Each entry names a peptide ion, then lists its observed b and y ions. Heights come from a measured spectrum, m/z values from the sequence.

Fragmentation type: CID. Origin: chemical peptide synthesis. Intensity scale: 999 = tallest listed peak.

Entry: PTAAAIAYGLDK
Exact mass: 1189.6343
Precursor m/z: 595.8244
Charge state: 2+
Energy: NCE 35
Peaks
199.108|110 b2
262.140|110 y2
270.145|160 b3
341.182|230 b4
375.224|70 y3
390.219|30 y7^2
412.219|290 b5
425.737|20 y8^2
432.245|270 y4
461.256|60 y9^2
525.303|370 b6
547.298|110 y11^2
666.346|939 y6
759.404|140 b8
779.430|999 y7
816.425|60 b9
850.467|789 y8
921.504|480 y9
929.509|210 b10
992.541|949 y10
1044.536|150 b11
1093.589|240 y11
//

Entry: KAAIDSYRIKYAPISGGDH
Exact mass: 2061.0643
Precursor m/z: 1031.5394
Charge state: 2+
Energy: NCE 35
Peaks
385.147|10 y4
472.179|30 y5
499.287|40 b5
682.315|140 y7
753.353|60 y8
782.399|20 y14^2
795.954|20 b14^2
839.470|20 b15^2
867.981|10 b16^2
896.455|30 y16^2
905.484|60 b8
916.416|70 y9
931.973|40 y17^2
954.005|999 b18^2
967.492|40 y18^2
1018.568|10 b9
1044.511|10 y10
1146.663|90 b10
1309.726|90 b11
1380.763|210 b12
1563.791|70 y14
1590.900|40 b14
1678.818|10 y15
1907.002|20 b18
//

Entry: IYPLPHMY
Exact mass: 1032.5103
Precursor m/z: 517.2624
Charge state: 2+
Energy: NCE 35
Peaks
182.081|40 y1
277.155|370 b2
379.189|559 y6^2
426.725|30 b7^2
460.720|30 y7^2
487.292|20 b4
547.233|40 y4
757.370|999 y6
852.444|40 b7
//

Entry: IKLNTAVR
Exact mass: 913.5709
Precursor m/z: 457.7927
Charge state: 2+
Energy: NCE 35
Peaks
175.119|60 y1
242.186|150 b2
274.187|10 y2
337.203|30 y6^2
345.224|50 y3
355.270|80 b3
401.251|569 y7^2
446.272|130 y4
560.315|230 y5
570.361|10 b5
673.399|999 y6
740.466|30 b7
801.494|20 y7
//

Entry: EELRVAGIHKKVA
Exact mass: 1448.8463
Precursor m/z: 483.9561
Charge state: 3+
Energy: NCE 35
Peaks
189.123|40 y2
259.092|10 b2
291.690|172 y5^2
317.218|40 y3
348.232|30 y6^2
376.742|50 y7^2
378.206|10 b7^2
412.261|50 y8^2
434.748|61 b8^2
445.313|172 y4
461.795|91 y9^2
503.277|61 b9^2
528.278|10 b4
539.846|30 y10^2
567.325|111 b10^2
582.372|151 y5
596.388|121 y11^2
627.346|20 b5
631.372|999 b11^2
660.909|40 y12^2
680.907|151 b12^2
698.383|20 b6
752.478|50 y7
755.405|61 b7
823.515|10 y8
868.489|81 b8
//

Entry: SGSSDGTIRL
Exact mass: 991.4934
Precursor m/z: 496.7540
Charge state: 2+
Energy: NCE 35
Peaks
145.061|64 b2
232.093|161 b3
288.203|483 y2
319.125|97 b4
381.211|64 y7^2
401.287|354 y3
424.727|419 y8^2
431.207|806 b9^2
434.152|451 b5
453.238|97 y9^2
502.335|161 y4
559.356|999 y5
592.221|97 b7
674.383|644 y6
705.305|97 b8
761.415|451 y7
848.447|161 y8
861.406|97 b9
//

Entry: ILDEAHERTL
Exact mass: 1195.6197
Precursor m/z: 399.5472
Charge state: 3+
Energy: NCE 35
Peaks
227.175|70 b2
363.698|50 y6^2
428.220|20 y7^2
485.733|999 y8^2
542.282|529 b5
//

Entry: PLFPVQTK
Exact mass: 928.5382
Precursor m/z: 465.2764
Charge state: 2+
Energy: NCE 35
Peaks
211.144|480 b2
238.147|10 y4^2
248.160|20 y2
358.213|320 b3
360.208|70 y6^2
376.219|20 y3
416.750|10 y7^2
455.265|50 b4
475.287|10 y4
554.334|30 b5
572.340|689 y5
682.392|20 b6
719.409|999 y6
832.493|80 y7
//

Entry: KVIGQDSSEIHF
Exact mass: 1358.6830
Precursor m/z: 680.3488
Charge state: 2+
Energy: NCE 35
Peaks
228.171|20 b2
303.145|210 y2
341.255|50 b3
398.276|30 b4
416.229|120 y3
417.685|20 y7^2
472.738|10 b9^2
481.714|10 y8^2
510.225|10 y9^2
526.335|50 b5
545.272|20 y4
566.767|50 y10^2
597.809|999 b11^2
616.301|30 y11^2
632.304|30 y5
641.362|160 b6
719.336|160 y6
728.394|20 b7
815.426|20 b8
834.363|110 y7
944.468|310 b9
962.421|30 y8
1019.443|290 y9
1057.552|769 b10
1132.527|320 y10
1231.595|140 y11
//

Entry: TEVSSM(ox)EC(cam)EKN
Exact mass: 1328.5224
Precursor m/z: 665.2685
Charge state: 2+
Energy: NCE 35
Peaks
231.098|290 b2
261.156|100 y2
330.166|190 b3
390.198|50 y3
417.198|80 b4
457.173|10 y7^2
500.689|10 y8^2
504.230|20 b5
550.229|999 y4
599.242|250 b10^2
614.745|50 y10^2
651.265|50 b6
679.272|110 y5
780.308|100 b7
826.307|100 y6
913.339|250 y7
940.339|80 b8
1000.371|729 y8
1069.381|430 b9
1099.439|470 y9
1197.476|150 b10
//

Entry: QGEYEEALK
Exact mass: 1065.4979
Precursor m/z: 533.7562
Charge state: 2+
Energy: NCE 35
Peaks
186.087|30 b2
230.642|20 y4^2
260.197|150 y2
295.163|20 y5^2
315.130|130 b3
331.234|220 y3
376.695|90 y6^2
441.216|200 y7^2
460.277|999 y4
469.727|240 y8^2
478.193|190 b4
589.319|929 y5
607.236|90 b5
736.278|170 b6
752.383|539 y6
807.316|30 b7
881.425|120 y7
920.400|110 b8
938.447|130 y8
//

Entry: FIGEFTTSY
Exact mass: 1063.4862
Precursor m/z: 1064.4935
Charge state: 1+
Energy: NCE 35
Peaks
318.181|34 b3
370.161|68 y3
447.224|305 b4
471.209|102 y4
594.292|508 b5
618.277|372 y5
695.340|440 b6
747.320|51 y6
796.388|643 b7
804.341|491 y7
883.420|999 b8
917.425|68 y8
//